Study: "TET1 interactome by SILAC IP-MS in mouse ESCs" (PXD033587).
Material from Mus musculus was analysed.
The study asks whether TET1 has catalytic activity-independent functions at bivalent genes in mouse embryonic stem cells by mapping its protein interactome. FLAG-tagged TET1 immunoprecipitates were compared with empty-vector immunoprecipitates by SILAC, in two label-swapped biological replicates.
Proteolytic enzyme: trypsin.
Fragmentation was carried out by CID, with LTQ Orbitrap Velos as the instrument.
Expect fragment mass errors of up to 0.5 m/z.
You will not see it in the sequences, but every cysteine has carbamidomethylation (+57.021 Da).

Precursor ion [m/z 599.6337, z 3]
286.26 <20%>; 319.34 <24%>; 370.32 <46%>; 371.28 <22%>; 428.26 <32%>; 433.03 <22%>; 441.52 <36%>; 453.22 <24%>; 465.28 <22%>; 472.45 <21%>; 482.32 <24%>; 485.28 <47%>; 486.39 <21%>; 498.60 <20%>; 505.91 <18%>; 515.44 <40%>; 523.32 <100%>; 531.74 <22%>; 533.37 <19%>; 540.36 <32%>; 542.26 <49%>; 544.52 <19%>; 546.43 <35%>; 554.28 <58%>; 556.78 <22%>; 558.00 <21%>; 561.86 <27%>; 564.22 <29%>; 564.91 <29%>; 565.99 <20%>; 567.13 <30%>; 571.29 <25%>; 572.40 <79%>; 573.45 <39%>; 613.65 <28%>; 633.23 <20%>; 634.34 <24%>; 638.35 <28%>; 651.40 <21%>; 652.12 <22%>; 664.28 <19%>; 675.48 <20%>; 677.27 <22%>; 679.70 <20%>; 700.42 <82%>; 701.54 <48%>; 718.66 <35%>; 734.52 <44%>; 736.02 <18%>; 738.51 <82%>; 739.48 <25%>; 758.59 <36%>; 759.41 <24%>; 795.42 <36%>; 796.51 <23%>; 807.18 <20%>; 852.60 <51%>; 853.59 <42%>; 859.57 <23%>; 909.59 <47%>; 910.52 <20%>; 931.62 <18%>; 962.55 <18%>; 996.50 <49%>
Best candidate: (+42.01)-SRQASKTSGGGSQGFSGR, probability 99%
Modified residues: acetylation on the N-terminus
Elemental formula: C71H117N27O28
Calculated mass: 1795.8561 Da
Precursor mass error: +12.9 ppm
Intensity explained: 43%
Cleavages seen: 11 of 17
Measured neutral mass: 1795.879 Da
Fragment ions:
286.26 <20%> <b2+>; 319.34 <24%> <y3+>; 370.32 <46%> <none>; 371.28 <22%> <none>; 428.26 <32%> <none>; 433.03 <22%> <none>; 441.52 <36%> <none>; 453.22 <24%> <none>; 465.28 <22%> <none>; 472.45 <21%> <none>; 482.32 <24%> <none>; 485.28 <47%> <b4+>; 486.39 <21%> <none>; 498.60 <20%> <none>; 505.91 <18%> <none>; 515.44 <40%> <none>; 523.32 <100%> <y5+>; 531.74 <22%> <none>; 533.37 <19%> <none>; 540.36 <32%> <none>; 542.26 <49%> <none>; 544.52 <19%> <none>; 546.43 <35%> <none>; 554.28 <58%> <b5-H2O+>; 556.78 <22%> <none>; 558.00 <21%> <none>; 561.86 <27%> <none>; 564.22 <29%> <none>; 564.91 <29%> <b12-H2O++>; 565.99 <20%> <none>; 567.13 <30%> <none>; 571.29 <25%> <none>; 572.40 <79%> <b5+>; 573.45 <39%> <b5+ 13C>; 613.65 <28%> <y13++>; 633.23 <20%> <none>; 634.34 <24%> <y6-NH3+>; 638.35 <28%> <none>; 651.40 <21%> <y6+>; 652.12 <22%> <none>; 664.28 <19%> <none>; 675.48 <20%> <none>; 677.27 <22%> <none>; 679.70 <20%> <none>; 700.42 <82%> <b6+>; 701.54 <48%> <b6+ 13C>; 718.66 <35%> <none>; 734.52 <44%> <none>; 736.02 <18%> <none>; 738.51 <82%> <y7+>; 739.48 <25%> <y7+ 13C>; 758.59 <36%> <none>; 759.41 <24%> <none>; 795.42 <36%> <y8+>; 796.51 <23%> <y8+ 13C>; 807.18 <20%> <none>; 852.60 <51%> <none>; 853.59 <42%> <none>; 859.57 <23%> <none>; 909.59 <47%> <y10+>; 910.52 <20%> <y10+ 13C>; 931.62 <18%> <none>; 962.55 <18%> <none>; 996.50 <49%> <y11+>